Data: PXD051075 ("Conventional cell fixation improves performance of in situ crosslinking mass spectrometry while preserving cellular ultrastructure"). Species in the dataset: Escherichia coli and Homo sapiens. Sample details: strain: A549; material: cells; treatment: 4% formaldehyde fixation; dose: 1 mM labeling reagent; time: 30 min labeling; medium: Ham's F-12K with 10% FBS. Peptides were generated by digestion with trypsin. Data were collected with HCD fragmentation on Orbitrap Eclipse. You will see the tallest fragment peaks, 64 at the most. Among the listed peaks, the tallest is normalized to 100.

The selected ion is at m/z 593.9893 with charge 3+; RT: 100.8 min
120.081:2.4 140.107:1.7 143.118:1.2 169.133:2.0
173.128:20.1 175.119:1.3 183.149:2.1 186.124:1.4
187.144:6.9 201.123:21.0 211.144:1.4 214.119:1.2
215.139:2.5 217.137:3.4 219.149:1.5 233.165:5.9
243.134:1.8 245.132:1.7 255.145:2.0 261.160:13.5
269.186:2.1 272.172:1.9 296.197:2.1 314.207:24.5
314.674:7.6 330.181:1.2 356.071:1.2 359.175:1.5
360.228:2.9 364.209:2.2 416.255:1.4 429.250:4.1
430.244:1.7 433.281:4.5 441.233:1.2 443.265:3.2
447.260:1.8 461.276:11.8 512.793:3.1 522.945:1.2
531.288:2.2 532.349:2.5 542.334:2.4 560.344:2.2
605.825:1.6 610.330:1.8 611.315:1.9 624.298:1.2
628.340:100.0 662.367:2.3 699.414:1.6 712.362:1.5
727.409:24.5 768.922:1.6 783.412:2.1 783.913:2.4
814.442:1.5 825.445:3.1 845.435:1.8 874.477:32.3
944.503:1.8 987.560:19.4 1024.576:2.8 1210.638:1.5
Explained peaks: 187.144 = a2+, 825.445 = y7+, 215.139 = b2+, 783.913 = y14++ M+1, 783.412 = y14++, 712.362 = y6+, 186.124 = y2-H2O+
Ranking:
- TIPLTDNTVIEEHLGK [60%]
Likely also present: SILFVPTSAPR, charge 2, m/z 594.34; its peaks: 175.119 = y1+, 201.123 = b2+, 272.172 = y2+, 314.207 = b3+, 430.244 = y4+, 461.276 = b4+, 531.288 = y5+, 560.344 = b5+, 628.340 = y6+, 727.409 = y7+, 874.477 = y8+, 987.560 = y9+